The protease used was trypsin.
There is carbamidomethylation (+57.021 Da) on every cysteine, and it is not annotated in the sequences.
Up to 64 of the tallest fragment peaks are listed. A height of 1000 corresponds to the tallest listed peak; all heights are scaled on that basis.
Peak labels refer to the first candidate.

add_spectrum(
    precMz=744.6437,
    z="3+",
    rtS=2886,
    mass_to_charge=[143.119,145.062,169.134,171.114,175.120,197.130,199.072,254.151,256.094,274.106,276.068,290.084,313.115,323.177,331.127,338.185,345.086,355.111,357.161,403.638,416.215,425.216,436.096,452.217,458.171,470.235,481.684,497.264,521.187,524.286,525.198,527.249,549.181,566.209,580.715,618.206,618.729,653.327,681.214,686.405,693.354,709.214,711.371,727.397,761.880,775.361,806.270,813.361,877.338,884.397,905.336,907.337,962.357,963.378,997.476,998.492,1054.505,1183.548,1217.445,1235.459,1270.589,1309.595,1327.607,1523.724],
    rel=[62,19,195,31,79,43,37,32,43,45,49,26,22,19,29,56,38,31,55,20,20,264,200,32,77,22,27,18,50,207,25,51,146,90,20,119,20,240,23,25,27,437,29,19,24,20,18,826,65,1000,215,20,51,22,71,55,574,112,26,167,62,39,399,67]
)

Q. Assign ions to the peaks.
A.
175.12  y1 +R
338.19  y2 +Y
425.22  y3 +S
524.29  y4 +V
653.33  y5 +E
813.36  y6 +C
884.40  y7 +A
997.48  y8 +L
1054.51  y9 +G
1183.55  y10 +Q[+0.9840]
1270.59  y11 +S
1327.61  y12 +G
1523.72  y14 +PV
276.07  b2 +CD
436.10  b3 +C
549.18  b4 +I
709.21  b5 +C
806.27  b6 +P
905.34  b7 +V
962.36  b8 +G
1235.46  b11 +SQ[+0.9840]G
1309.60  y12-H2O
1217.45  b11-H2O
521.19  a4
877.34  a7
143.12  int. GL-CO
145.06  int. GS
169.13  int. PV-CO
171.11  int. GL
197.13  int. PV
254.15  int. PVG
256.09  int. GSQ[+0.9840]-H2O
274.11  int. GSQ[+0.9840]
290.08  int. CE
331.13  int. GSQ[+0.9840]G
357.16  int. CPV
527.25  int. PVGSQ[+0.9840]G

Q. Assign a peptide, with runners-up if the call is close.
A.
1) CDCICPVGSQ[+0.9840]GLACEVSYR - very strong